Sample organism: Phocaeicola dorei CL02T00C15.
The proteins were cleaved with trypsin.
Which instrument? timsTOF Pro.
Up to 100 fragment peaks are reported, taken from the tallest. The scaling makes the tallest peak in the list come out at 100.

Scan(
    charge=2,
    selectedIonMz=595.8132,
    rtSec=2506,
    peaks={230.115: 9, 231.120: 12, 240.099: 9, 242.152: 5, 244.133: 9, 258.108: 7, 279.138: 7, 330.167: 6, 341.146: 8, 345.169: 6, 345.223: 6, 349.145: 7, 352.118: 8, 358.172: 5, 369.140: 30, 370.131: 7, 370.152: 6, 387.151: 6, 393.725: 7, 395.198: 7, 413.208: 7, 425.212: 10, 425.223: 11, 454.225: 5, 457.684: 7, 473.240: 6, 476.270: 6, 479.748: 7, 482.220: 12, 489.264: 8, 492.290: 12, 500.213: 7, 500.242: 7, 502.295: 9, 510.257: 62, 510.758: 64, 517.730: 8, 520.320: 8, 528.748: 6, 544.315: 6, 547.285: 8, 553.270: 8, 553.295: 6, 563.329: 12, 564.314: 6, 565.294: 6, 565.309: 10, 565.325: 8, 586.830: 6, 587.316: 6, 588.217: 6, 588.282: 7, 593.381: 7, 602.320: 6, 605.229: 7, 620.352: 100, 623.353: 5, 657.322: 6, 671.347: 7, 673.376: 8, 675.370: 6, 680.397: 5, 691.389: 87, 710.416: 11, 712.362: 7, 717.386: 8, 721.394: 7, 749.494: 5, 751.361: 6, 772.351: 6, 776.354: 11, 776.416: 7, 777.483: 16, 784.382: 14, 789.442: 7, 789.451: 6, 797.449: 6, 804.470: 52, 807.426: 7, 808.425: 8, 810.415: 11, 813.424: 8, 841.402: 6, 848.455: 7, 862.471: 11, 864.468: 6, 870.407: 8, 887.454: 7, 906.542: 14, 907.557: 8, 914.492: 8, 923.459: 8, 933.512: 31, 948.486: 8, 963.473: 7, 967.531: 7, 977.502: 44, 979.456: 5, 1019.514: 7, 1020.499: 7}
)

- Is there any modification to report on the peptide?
  Negative.

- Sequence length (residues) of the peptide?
  Number of residues: 11.

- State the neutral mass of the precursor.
  Take the m/z, subtract 1.00728, multiply what remains by 2, and you get 1189.612 Da.

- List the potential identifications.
  EQELAGAFGIR
Conf.: 99%

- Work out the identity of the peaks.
  y3 (345.223), y4 (492.290), y5 (563.329), y6 (620.352), y7 (691.389), y8 (804.470), y9 (933.512), b2 (258.108), b3 (387.151), b4 (500.242), b2-H2O (240.099), b3-H2O (369.140), b4-H2O (482.220), b5-H2O (553.270), a2 (230.115)

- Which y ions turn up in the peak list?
  y3, y4, y5, y6, y7, y8 and y9.

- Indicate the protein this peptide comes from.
  Thioredoxin (trxA, A0A5M5ZW57), residues 112 to 122.

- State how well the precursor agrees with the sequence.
  m/z (calc) = 595.8118; error = +2.3 ppm.

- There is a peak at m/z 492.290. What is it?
  Ion: y4. m/z: 492.290. Corresponds to the last 4 residues (FGIR), charge 1+.